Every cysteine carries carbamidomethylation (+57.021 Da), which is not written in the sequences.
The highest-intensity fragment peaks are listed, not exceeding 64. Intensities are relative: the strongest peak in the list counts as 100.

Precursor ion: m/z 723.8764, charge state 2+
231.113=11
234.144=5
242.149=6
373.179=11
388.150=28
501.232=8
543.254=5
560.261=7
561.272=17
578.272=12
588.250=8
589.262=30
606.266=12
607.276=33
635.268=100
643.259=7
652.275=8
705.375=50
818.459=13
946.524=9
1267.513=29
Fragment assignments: 705.375 y6; 388.150 b3; 818.459 y7; 231.113 a2; 946.524 y8; 501.232 b4; 234.144 y2
Possible identities:
1. [Gln->pyro-Glu]-QFELQLTELQSK (fairly high, 90%)
PTMs: cyclisation to pyroglutamate on the N-terminus
Calculated mass: 1445.7402 Da
Precursor error: -1.4 ppm
Intensity explained: 31%
Backbone bonds with an ion: 5 of 11
Protein: Myosin-4 (unc-54, P02566)
Location: 1260-1271
Organism: Caenorhabditis elegans
Neutral mass: 1445.738 Da

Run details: Source organism: Caenorhabditis elegans. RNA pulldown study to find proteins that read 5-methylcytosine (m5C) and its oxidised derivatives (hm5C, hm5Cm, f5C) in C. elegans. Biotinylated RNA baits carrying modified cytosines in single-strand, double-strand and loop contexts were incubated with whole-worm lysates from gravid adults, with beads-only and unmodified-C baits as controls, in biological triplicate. Sample conditions: material: whole worm lysate, RNA bait pulldown; time: gravid adult; medium: NGM plates with E. coli HB101. Proteins were proteolysed with trypsin. The instrument used was Q Exactive. These are deconvoluted peaks, so an ion of higher charge, the precursor included, can appear at its 1+ m/z.